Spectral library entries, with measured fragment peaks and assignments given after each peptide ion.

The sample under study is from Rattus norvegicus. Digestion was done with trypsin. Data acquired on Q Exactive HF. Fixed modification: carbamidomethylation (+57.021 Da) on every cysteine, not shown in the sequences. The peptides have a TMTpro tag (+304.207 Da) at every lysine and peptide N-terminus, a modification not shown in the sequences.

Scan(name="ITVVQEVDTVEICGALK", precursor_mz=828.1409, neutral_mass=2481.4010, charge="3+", mass=[110.071,120.081,136.076,159.092,175.119,201.123,212.103,228.135,229.119,230.170,233.180,244.093,258.109,289.096,298.141,305.215,323.225,348.257,357.177,376.252,388.288,418.299,451.320,475.320,519.346,550.389,564.405,597.434,598.389,604.363,618.415,633.335,635.442,652.396,692.464,717.484,741.422,761.447,780.404,845.542,852.494,855.464,859.497,874.533,925.550,928.471,949.510,965.578,974.586,988.577,1042.607,1073.654,1083.576,1094.623,1182.645,1188.682,1241.631,1271.720,1289.731,1370.786,1906.998,2306.205,2326.161,2483.287], ab=[21,52,25,9,12,12,15,11,10,14,9,7,18,12,15,20,22,21,11,18,11,21,100,9,12,7,47,8,11,8,60,9,18,8,47,100,8,8,13,58,53,14,7,7,14,10,14,20,86,11,8,49,34,20,15,10,11,27,29,21,8,9,8,19], annotation=["","","","","","int(TV)","","int(VQ)","int(EV)","","","","int(QE)","int(CGA)","","tag ion","","","int(VQE)","","","b_1","y_1","","b_2","","y_2","","","","b_3","","y_3","","y_4","b_4","","","","b_5","y_5","","","","","","","y_6","b_6","","","b_7","","y_7","","b_8","","b_9-H2O","b_9","b_10-H2O","","","",""])
Certainty: confident, 99%

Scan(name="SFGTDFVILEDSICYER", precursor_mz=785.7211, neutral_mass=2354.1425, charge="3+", mass=[110.071,120.081,136.076,175.119,199.180,215.139,227.175,230.170,243.134,296.107,304.161,305.214,314.150,323.225,324.101,348.256,349.196,375.199,388.289,392.246,418.298,427.182,442.277,451.320,467.225,508.341,513.314,539.314,596.336,610.228,627.255,679.372,697.383,740.339,740.436,749.389,767.398,794.399,811.408,812.410,827.371,896.424,910.546,914.435,926.409,931.483,942.398,958.477,959.479,997.579,1030.552,1053.429,1058.547,1061.504,1071.441,1110.663,1132.541,1166.508,1171.630,1184.524,1223.747,1279.596,1297.609,1396.676], ab=[3,68,5,14,5,4,3,2,4,3,3,4,2,3,2,5,2,2,2,7,2,2,3,8,5,2,2,6,7,4,15,7,6,8,3,2,3,11,6,100,32,6,6,9,6,8,32,3,72,9,5,7,50,4,45,7,6,3,10,41,3,2,25,3], annotation=["","imm(F)","imm(Y)","y_1","int(IL-CO)","int(LE-CO)","int(IL)","","int(LE)","int(CY-CO)","y_2","tag ion","","","int(CY)","","","","","b_1","","","","","y_3","","","b_2","b_3","y_4-NH3","y_4","b_4-H2O","b_4","y_5","","","","b_5-H2O","","b_5","y_6","","","","","a_6","y_7","","b_6","","a_7","y_8-H2O","b_7","","y_8","","","y_9-H2O","b_8","y_9","","y_10-H2O","y_10","y_11"])
Certainty: confident, 99%